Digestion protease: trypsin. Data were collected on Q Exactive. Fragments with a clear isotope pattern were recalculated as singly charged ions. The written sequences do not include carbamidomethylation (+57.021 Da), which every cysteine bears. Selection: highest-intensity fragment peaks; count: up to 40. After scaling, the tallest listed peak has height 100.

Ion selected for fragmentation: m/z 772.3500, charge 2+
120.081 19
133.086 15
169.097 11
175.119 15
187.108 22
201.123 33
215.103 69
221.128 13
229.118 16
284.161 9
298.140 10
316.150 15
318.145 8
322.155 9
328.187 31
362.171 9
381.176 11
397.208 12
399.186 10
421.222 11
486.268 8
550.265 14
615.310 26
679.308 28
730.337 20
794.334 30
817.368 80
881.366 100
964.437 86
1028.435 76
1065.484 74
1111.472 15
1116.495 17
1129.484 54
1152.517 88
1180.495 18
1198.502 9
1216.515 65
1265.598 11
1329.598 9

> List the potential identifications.
* VDLSTFSDEEVM(ox)R: confident

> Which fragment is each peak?
881.366 [y7], 1152.517 [y10-CH4SO], 964.437 [y8-CH4SO], 817.368 [y7-CH4SO], 1028.435 [y8], 1065.484 [y9-CH4SO], 215.103 [b2], 1216.515 [y10], 1129.484 [y9], 201.123 [internal-LS], 328.187 [b3], 794.334 [y6], 679.308 [y5], 615.310 [y5-CH4SO], 187.108 [a2], 730.337 [y6-CH4SO], 120.081 [Imm-F], 229.118 [internal-DL], 175.119 [y1], 316.150 [internal-DLS], 1111.472 [y9-H2O], 550.265 [y4], 397.208 [b4-H2O], 421.222 [y3], 1265.598 [y11-CH4SO], 298.140 [internal-DLS-H2O], 322.155 [y2], 1198.502 [y10-H2O], 1329.598 [y11], 486.268 [y4-CH4SO]

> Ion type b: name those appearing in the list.
b2 and b3.

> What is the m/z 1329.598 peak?
The signal at m/z 1329.598 is annotated y11: the last 11 residues (LSTFSDEEVMR), charge 1+.

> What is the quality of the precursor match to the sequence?
The deviation from the calculated m/z of 772.3509 is -1.1 ppm.

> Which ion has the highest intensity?
m/z 881.366 is due to y7, that is, the last 7 residues (SDEEVMR), charge 1+.